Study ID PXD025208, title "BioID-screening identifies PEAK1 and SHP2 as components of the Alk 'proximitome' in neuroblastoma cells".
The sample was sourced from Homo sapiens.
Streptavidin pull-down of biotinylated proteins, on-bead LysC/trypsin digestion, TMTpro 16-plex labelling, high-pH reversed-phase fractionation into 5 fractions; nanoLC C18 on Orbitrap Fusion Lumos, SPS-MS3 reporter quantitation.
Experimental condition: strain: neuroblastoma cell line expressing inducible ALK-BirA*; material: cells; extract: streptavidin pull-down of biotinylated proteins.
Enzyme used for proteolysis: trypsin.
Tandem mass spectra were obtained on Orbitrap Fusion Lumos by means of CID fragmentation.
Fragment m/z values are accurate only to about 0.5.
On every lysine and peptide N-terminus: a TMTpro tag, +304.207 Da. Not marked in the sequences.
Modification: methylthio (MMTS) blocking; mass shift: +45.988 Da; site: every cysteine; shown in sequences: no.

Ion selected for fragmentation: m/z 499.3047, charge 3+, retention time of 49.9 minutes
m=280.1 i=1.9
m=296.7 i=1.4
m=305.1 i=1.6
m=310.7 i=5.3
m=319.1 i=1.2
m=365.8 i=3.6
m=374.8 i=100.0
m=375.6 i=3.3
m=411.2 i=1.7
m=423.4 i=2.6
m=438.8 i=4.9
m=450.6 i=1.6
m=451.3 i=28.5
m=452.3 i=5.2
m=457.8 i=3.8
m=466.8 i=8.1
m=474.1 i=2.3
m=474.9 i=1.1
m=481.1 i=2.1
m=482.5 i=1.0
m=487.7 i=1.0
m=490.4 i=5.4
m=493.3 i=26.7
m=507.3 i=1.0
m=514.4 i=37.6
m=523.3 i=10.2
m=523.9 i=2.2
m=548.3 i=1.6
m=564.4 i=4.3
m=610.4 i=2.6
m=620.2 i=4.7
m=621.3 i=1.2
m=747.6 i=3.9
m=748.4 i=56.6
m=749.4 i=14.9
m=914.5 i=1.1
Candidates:
* DSLQPSIK, firm, 99%
Modified residues: only the fixed ones | Calculated mass: 1494.8903 Da | Mass error: +1.3 ppm | Matched intensity: 83% | Bonds covered: 4 of 7 | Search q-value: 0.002 | Species: Homo sapiens | Neutral mass: 1494.892 Da
Peak assignments:
m/z 374.8: y4²⁺ or b4²⁺
m/z 423.4: b5²⁺
m/z 438.8: y5²⁺
m/z 451.3: y1
m/z 452.3: y1 isotope
m/z 457.8: b6-H2O²⁺
m/z 466.8: b6²⁺
m/z 493.3: precursor-H2O³⁺
m/z 514.4: b7-H2O²⁺
m/z 523.3: b7²⁺
m/z 564.4: y2
m/z 620.2: b3
m/z 621.3: b3 isotope
m/z 748.4: b4 or y4